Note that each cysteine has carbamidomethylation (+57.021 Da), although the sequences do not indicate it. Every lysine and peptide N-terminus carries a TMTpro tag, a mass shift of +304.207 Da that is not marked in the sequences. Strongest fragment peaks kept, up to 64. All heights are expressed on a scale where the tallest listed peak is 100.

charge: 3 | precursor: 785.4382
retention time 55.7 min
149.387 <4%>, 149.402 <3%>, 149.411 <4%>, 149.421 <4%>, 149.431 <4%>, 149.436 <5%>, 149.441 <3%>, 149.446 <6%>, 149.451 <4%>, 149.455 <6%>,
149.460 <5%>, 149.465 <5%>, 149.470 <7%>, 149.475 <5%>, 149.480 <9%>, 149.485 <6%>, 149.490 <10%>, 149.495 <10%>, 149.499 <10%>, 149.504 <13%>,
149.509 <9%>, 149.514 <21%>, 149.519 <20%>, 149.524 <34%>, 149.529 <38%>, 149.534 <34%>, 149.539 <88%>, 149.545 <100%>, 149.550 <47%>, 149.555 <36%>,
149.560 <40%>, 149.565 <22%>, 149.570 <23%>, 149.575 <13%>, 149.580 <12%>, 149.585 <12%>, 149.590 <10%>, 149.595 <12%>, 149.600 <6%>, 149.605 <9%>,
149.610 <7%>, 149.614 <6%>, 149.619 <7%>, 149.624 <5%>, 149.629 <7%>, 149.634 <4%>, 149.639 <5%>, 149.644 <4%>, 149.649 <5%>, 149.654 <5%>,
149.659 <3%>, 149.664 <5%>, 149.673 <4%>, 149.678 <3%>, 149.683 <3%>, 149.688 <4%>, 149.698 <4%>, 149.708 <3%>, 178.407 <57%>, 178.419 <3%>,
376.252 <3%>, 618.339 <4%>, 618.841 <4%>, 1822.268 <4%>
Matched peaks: b1 (376.252); b9^2 (618.339); b9^2 iso1 (618.841)
Sequences that fit:
* APPNATLEHFYLTSGK [50%]
* HRPGCRGPPGSPVIRGPPR [15%]
The evidence is split between these peptides.

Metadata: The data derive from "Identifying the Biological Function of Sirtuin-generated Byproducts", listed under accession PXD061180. The sample under study is from Homo sapiens. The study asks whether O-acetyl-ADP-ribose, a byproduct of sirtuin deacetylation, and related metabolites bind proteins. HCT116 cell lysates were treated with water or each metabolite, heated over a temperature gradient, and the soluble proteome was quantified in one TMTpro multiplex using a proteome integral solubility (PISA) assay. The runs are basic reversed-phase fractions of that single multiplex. Conditions of this sample: strain: HCT116; material: cell lysate; extract: soluble fraction after 48-58 °C heat gradient; multiplexed treatments: water control, O-acetyl-ADP-ribose, ADP-ribose, nicotinamide, NAD, AMP (1 mM each). The digesting enzyme was trypsin. The peptide ions were fragmented by HCD; the mass spectrometer was Orbitrap Fusion Lumos.